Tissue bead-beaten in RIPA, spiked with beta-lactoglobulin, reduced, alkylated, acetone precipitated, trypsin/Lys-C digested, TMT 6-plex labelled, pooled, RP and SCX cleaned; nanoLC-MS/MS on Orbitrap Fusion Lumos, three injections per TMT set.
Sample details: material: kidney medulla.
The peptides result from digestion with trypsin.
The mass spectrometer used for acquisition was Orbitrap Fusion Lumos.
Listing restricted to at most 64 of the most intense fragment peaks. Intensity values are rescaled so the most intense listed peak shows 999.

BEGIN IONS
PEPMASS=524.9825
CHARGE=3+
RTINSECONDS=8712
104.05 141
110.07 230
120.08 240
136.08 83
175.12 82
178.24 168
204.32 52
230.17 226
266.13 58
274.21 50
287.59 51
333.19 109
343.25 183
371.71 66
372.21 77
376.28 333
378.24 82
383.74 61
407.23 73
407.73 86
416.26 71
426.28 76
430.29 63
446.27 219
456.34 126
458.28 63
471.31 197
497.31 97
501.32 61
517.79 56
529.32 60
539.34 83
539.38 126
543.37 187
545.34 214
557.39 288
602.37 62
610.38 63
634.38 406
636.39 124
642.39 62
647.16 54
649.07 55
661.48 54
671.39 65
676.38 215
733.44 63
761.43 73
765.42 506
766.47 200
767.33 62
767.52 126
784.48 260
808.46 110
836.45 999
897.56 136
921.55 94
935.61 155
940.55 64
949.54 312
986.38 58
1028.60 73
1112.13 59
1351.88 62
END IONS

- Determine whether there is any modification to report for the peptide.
  Yes, report a TMT 6/10/11-plex tag on the N-terminus.

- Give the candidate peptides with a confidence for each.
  {"(tmt)-LLSPGSLMVLSAR": "99%"}

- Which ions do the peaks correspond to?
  {"b6+": 784.48, "tag ion": 230.17, "y4+": 446.27, "y6+": 676.38, "y5+": 545.34, "b6-H2O+": 766.47, "b3+": 543.37, "b1+": 343.25, "immonium M": 104.05, "b7+": 897.56, "b2+": 456.34, "y3+": 333.19, "y1+": 175.12, "b8+": 1028.60}